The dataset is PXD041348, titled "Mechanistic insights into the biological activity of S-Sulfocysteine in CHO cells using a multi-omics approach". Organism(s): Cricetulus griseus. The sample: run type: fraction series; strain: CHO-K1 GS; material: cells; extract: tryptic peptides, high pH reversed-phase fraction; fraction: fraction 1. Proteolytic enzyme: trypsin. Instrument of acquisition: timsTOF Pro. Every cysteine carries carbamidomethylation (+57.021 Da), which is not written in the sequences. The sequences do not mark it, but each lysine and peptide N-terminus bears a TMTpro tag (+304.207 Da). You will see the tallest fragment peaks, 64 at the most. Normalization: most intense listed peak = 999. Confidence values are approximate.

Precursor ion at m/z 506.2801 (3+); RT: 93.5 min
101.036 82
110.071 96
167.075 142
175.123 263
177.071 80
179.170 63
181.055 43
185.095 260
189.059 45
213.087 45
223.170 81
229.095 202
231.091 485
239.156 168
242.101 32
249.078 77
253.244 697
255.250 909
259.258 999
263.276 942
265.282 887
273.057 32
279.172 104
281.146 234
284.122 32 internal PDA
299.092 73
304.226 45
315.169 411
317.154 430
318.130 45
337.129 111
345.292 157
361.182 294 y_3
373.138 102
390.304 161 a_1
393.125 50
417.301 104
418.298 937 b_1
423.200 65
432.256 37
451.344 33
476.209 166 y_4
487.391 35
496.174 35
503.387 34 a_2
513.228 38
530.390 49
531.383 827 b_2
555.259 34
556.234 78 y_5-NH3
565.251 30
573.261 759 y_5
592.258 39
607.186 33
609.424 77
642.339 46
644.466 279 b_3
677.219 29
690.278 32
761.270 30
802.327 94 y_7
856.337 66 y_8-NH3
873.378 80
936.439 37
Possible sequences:
- IILANDPDADR, 99%
Precursor error: -2.2 ppm | Share of listed intensity explained: 29% | Bonds covered: 7 of 10 | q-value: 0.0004 | Measured neutral mass: 1515.818 Da | Order not shown by the fragments: N5-D6, A9-R11